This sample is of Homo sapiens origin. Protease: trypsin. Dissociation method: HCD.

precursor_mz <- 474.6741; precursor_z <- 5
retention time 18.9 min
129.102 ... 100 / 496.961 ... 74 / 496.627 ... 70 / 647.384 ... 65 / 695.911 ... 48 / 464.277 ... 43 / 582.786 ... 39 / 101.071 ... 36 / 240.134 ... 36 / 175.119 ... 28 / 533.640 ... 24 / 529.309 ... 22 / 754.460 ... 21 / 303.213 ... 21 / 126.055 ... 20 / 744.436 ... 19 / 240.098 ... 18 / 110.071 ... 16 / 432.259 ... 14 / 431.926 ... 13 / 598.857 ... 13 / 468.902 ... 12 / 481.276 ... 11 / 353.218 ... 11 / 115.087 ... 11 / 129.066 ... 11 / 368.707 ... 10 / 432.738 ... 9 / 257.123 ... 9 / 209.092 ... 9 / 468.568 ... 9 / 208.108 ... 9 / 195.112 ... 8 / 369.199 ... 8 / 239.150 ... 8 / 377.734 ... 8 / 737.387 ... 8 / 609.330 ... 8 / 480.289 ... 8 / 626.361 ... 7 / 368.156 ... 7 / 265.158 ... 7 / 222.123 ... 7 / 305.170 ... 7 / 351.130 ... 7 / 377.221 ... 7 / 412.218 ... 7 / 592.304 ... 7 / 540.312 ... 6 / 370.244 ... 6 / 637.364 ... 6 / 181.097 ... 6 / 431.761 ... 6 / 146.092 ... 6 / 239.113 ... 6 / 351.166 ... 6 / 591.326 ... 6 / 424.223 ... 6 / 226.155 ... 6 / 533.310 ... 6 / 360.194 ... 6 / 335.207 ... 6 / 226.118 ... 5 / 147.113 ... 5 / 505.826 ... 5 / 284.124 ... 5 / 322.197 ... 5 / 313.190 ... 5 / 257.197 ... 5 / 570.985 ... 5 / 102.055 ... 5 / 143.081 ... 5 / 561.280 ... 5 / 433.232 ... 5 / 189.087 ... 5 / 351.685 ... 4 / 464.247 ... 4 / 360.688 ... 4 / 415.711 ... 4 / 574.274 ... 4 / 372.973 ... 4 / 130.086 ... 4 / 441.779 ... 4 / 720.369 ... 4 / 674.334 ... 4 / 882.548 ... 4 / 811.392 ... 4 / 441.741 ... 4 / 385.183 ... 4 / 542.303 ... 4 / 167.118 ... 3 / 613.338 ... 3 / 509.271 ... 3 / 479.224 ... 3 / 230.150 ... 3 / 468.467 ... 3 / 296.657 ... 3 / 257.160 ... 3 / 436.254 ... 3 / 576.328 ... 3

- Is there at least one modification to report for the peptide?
  Modifications to report: none.

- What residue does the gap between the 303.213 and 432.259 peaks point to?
  The gap amounts to 129.046; the matching residue is glutamate (E) at residue mass 129.043.

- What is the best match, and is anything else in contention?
  1. QKIQQQQPPPGEKKPKPEKR: near certain

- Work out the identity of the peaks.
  [(101.071, "a1+"), (102.055, "immonium E"), (167.118, "internal PP-CO"), (175.119, "y1+"), (195.112, "internal PP"), (226.118, "internal QP"), (226.155, "internal KP"), (239.150, "b2-H2O+"), (240.134, "b2-NH3+"), (257.123, "internal QQ"), (257.160, "b2+"), (257.197, "internal KK"), (265.158, "y4++"), (284.124, "internal PGE"), (303.213, "y2+"), (305.170, "b5-NH3++"), (353.218, "b3-NH3+"), (368.707, "b6-H2O++"), (369.199, "b6-NH3++"), (370.244, "b3+"), (377.734, "y6++"), (385.183, "internal QQQ"), (412.218, "internal PGEK"), (431.926, "y11+++"), (432.259, "y3+"), (432.738, "b7-H2O++"), (433.232, "b7-NH3++"), (441.741, "b7++"), (441.779, "y7++"), (464.277, "y12+++"), (480.289, "b4-H2O+"), (481.276, "b4-NH3+"), (496.627, "y13+++"), (496.961, "y13+++ M+1"), (505.826, "y8++"), (509.271, "internal PPGEK"), (529.309, "y4+"), (540.312, "internal PGEKK"), (598.857, "y10++"), (609.330, "b5-NH3+"), (626.361, "b5+"), (637.364, "internal PPGEKK"), (647.384, "y11++"), (695.911, "y12++"), (737.387, "b6-NH3+"), (744.436, "y13++"), (754.460, "y6+"), (882.548, "y7+")]

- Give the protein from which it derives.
  Valine--tRNA ligase (VARS1, P26640), residues 251 to 270.